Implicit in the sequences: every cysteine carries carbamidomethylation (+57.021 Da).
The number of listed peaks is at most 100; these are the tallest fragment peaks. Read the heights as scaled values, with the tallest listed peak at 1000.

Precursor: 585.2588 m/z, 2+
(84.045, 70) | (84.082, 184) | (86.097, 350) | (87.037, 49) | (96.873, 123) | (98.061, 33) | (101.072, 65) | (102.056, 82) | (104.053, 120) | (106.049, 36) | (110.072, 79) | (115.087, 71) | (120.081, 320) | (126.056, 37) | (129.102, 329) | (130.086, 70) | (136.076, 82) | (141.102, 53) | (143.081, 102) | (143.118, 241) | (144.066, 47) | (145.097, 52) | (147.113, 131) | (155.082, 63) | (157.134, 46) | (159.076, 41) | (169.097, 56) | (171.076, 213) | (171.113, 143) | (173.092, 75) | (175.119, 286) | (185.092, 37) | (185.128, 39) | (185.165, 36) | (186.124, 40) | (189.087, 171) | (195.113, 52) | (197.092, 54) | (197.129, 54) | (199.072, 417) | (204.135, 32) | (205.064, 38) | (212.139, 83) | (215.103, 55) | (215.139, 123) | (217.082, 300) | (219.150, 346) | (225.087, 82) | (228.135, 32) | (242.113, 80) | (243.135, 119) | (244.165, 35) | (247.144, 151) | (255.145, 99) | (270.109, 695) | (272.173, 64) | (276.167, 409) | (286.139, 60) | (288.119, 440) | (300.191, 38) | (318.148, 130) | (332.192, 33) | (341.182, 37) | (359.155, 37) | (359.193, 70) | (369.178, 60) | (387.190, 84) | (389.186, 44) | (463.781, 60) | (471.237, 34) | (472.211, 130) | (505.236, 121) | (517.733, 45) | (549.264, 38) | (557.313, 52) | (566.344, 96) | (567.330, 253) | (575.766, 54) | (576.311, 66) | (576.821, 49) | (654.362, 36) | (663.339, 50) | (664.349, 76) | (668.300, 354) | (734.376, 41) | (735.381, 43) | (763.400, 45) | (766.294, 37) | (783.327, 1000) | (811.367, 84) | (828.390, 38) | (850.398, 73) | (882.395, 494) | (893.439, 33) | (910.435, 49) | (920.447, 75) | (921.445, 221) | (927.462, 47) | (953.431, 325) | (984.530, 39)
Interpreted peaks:
m/z 175.119: y1 +R
m/z 276.167: y2 +T
m/z 505.236: y4 +ND
m/z 668.300: y5 +Y
m/z 783.327: y6 +D
m/z 882.395: y7 +V
m/z 953.431: y8 +A
m/z 217.082: b2 +N[Deamidated]T
m/z 288.119: b3 +A
m/z 387.190: b4 +V
m/z 766.294: y6-NH3
m/z 199.072: b2-H2O
m/z 270.109: b3-H2O
m/z 369.178: b4-H2O
m/z 189.087: a2
m/z 359.193: a4
m/z 143.118: internal AV-CO
m/z 145.097: internal TA-CO
m/z 155.082: internal TA-H2O
m/z 171.113: internal AV
m/z 173.092: internal TA
m/z 215.103: internal VD
m/z 286.139: internal AVD
m/z 136.076: immonium Y
Top candidate: N[Deamidated]TAVDYNDTR
P(correct): 99%
Next best: none in contention
PTMs: deamidation on N1; Molecular formula: C47H72N14O21; Theoretical neutral mass: 1168.4996 Da; Error: +2.9 ppm; Bond coverage: 7 of 9; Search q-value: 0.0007; Observed mass: 1168.503 Da; Order not fixed by the main ion series: N1-T2, N7-D8

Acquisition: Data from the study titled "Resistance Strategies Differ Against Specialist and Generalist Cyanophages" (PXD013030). The digest was prepared with trypsin. The instrument in this experiment was Q Exactive; ions were fragmented by HCD.